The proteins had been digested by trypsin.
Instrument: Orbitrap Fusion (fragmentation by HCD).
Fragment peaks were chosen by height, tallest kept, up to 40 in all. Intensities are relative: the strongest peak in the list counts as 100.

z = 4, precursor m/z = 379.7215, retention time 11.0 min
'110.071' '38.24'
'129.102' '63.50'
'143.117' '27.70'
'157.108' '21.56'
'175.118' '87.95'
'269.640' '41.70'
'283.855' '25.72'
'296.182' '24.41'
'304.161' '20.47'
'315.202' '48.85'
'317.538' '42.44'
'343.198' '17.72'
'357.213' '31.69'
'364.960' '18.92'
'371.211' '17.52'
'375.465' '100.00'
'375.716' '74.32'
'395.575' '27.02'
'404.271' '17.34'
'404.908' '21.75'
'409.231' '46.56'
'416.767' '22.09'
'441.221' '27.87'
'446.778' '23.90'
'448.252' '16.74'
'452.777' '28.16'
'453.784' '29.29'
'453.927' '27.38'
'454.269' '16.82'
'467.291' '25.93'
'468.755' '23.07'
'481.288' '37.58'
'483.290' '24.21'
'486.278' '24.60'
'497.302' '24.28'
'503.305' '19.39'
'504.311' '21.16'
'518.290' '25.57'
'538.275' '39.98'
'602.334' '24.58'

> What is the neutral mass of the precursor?
That works out to 1514.857 Da: (m/z − 1.00728) × 4.

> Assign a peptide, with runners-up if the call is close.
RRPAVIREPHER (secure)

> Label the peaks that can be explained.
175.118 (y1) | 304.161 (y2) | 441.221 (y3) | 538.275 (y4) | 269.640 (y4 2+) | 468.755 (y7 2+) | 518.290 (y8 2+) | 602.334 (y10 2+) | 453.927 (y11 3+) | 157.108 (b2 2+) | 283.855 (b7 3+) | 404.908 (b10 3+) | 296.182 (b2-NH3) | 416.767 (b7-NH3 2+) | 481.288 (b8-NH3 2+) | 375.465 (precursor-NH3 4+) | 110.071 (imm(H)) | 375.716 (precursor-NH3 4+ isotope)

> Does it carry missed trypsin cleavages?
Yes; the enzyme missed 2, after R1 and R7.